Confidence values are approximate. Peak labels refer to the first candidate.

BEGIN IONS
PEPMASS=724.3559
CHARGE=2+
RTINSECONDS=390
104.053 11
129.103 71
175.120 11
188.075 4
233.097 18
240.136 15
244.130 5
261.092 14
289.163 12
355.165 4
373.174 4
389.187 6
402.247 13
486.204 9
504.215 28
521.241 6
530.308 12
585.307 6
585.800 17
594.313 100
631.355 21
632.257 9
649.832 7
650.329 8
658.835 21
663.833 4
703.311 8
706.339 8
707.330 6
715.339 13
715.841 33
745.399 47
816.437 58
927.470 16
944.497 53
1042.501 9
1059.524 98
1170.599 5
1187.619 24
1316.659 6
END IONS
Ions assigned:
- M immonium, 104.053
- y(1), 175.120
- a(2), 233.097
- int. KD, 244.130
- b(2), 261.092
- y(2), 289.163
- int. EKD-H2O, 355.165
- int. EKD, 373.174
- b(3), 389.187
- y(3), 402.247
- b(4)-H2O, 486.204
- b(4), 504.215
- y(4), 530.308
- y(10)-H2O++, 585.307
- y(10)-NH3++, 585.800
- y(10)++, 594.313
- y(5), 631.355
- y(11)-H2O++, 649.832
- y(11)-H2O++ iso1, 650.329
- y(11)++, 658.835
- b(6), 703.311
- precursor-NH3++, 715.841
- y(6), 745.399
- y(7), 816.437
- y(8)-NH3, 927.470
- y(8), 944.497
- y(9)-NH3, 1042.501
- y(9), 1059.524
- y(10)-NH3, 1170.599
- y(10), 1187.619
- y(11), 1316.659
Peptide call: MEKDQANTQLNR 99%
Modifications: none
Calculated mass: 1446.6885 Da
Matched intensity: 83%
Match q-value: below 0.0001
Precursor neutral mass: 1446.697 Da
Order not shown by the fragments: none

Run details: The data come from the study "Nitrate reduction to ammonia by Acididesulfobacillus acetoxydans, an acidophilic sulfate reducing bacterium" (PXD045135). Material from Acididesulfobacillus acetoxydans was analysed. Recorded for this sample: strain: DSM 29876; material: cells; medium: anoxic basal medium with glycerol and yeast extract; time: mid-exponential phase; treatment: sulfate as electron acceptor (20 mM sulfate). Digested with trypsin. These are HCD spectra acquired on Orbitrap Exploris 480.